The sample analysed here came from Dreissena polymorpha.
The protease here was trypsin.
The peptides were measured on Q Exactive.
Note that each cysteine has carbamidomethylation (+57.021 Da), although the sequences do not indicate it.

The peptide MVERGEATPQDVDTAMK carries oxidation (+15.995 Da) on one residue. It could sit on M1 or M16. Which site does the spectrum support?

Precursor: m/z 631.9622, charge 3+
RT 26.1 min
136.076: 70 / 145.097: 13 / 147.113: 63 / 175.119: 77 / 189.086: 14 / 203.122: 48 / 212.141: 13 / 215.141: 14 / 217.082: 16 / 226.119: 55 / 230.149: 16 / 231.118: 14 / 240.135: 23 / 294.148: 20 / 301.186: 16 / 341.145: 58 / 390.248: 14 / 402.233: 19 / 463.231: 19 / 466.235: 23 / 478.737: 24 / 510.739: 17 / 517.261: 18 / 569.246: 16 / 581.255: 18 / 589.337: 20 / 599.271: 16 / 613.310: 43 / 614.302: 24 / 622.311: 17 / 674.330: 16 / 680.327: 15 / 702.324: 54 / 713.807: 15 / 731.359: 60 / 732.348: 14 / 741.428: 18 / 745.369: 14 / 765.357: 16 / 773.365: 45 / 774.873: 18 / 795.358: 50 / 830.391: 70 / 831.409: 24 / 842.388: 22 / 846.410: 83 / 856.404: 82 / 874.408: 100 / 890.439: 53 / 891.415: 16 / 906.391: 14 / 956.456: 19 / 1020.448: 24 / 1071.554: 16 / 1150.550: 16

Site: M16. Peptide: MVERGEATPQDVDTAM(ox)K. The evidence from b(6) at 702.324, y(7) at 795.358 and b(8) at 874.408 fits M16 and not M1.

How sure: confident
Identified fragments:
y(1): 147.113
y(2): 294.148
y(4): 466.235
y(5): 581.255
y(6): 680.327
y(7): 795.358
y(9): 1020.448
y(9) 2+: 510.739
b(2): 231.118
b(6): 702.324
b(7): 773.365
b(8): 874.408
b(14) 2+: 765.357
y(2)-CH4SO: 230.149
y(3)-CH4SO: 301.186
y(4)-CH4SO: 402.233
y(5)-CH4SO: 517.261
y(7)-CH4SO: 731.359
y(8)-NH3: 906.391
y(9)-CH4SO 2+: 478.737
b(8)-H2O: 856.404
b(11)-NH3 2+: 599.271
a(2): 203.122
a(6): 674.330
a(7): 745.369
a(8): 846.410
internal-PQD: 341.145